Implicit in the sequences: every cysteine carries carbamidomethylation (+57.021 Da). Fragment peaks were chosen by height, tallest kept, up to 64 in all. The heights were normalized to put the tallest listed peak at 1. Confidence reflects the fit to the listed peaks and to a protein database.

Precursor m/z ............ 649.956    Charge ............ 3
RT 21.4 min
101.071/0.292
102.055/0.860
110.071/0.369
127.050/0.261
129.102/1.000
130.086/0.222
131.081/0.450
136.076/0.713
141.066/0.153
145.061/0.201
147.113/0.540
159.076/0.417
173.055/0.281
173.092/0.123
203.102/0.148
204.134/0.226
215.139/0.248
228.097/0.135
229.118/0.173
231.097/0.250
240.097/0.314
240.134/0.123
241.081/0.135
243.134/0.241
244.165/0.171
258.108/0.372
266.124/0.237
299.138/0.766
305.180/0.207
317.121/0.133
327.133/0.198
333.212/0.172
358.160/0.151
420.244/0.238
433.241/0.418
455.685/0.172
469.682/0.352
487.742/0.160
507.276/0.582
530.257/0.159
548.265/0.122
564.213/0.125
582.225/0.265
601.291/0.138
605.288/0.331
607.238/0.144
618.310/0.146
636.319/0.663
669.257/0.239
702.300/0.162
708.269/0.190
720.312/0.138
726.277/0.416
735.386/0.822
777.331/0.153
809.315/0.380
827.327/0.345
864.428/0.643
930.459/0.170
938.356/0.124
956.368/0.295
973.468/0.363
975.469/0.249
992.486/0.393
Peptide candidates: {"HQGDGSSGTEQEVESSSVK": "firm"}
PTMs: none
Chemical formula: C76H122N24O36
Calculated monoisotopic mass: 1946.8454 Da
Intensity explained: 70%
Bonds covered: 13 of 18
From protein: Transcriptional regulator ATRX (ATRX, P46100)
Residues whose order the peaks leave open: H1-Q2, G3-S6, S17-V18
What each peak is: 101.071: imm Q; 102.055: imm E; 110.071: imm H; 127.050: internal-GS-H2O; 129.102: y1-H2O; 130.086: y1-NH3; 131.081: internal-GT-CO; 141.066: internal-GT-H2O; 145.061: internal-GS; 147.113: y1; 159.076: internal-GT; 173.055: internal-GD; 203.102: internal-TE-CO; 229.118: internal-EV; 231.097: internal-TE; 240.097: internal-EQ-H2O; 258.108: internal-EQ; 266.124: b2; 333.212: y3; 358.160: internal-EVE; 420.244: y4; 469.682: b10-H2O^2+; 487.742: y9-H2O^2+; 507.276: y5; 564.213: b6-H2O; 582.225: b6; 607.238: b12^2+; 618.310: y6-H2O; 636.319: y6; 669.257: b7; 708.269: b8-H2O; 726.277: b8; 735.386: y7; 809.315: b9-H2O; 827.327: b9; 864.428: y8; 938.356: b10-H2O; 956.368: b10; 975.469: y9-NH3; 992.486: y9

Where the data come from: Species sampled: Homo sapiens. The sample: method: strong cation exchange fractionation; extract: strong cation exchange peptide fraction; fraction: SCX fraction 3. Which fragmentation method? HCD.